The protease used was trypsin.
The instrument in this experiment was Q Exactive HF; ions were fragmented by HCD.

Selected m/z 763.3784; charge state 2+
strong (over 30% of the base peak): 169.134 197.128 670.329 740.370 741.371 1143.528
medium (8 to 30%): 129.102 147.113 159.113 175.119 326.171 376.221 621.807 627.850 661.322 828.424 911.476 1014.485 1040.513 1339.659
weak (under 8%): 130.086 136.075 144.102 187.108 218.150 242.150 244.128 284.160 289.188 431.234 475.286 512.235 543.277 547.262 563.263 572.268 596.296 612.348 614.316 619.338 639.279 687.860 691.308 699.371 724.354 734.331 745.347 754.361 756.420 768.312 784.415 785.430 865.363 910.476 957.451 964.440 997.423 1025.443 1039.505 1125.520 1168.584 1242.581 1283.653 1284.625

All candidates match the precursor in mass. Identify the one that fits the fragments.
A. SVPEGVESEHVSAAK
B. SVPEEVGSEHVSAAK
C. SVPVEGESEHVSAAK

C, i.e. SVPVEGESEHVSAAK.

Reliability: very high, 99%
Peaks accounted for: 147.113 -> y1, 218.150 -> y2, 289.188 -> y3, 376.221 -> y4, 475.286 -> y5, 612.348 -> y6, 828.424 -> y8, 957.451 -> y9, 1014.485 -> y10, 1143.528 -> y11, 572.268 -> y11++, 1242.581 -> y12, 621.807 -> y12++, 1339.659 -> y13, 670.329 -> y13++, 187.108 -> b2, 284.160 -> b3, 129.102 -> y1-H2O, 130.086 -> y1-NH3, 724.354 -> y7-NH3, 1125.520 -> y11-H2O, 563.263 -> y11-H2O++, 661.322 -> y13-H2O++, 159.113 -> a2, 169.134 -> internal VP-CO, 197.128 -> internal VP, 326.171 -> internal PVE, 512.235 -> internal PVEGE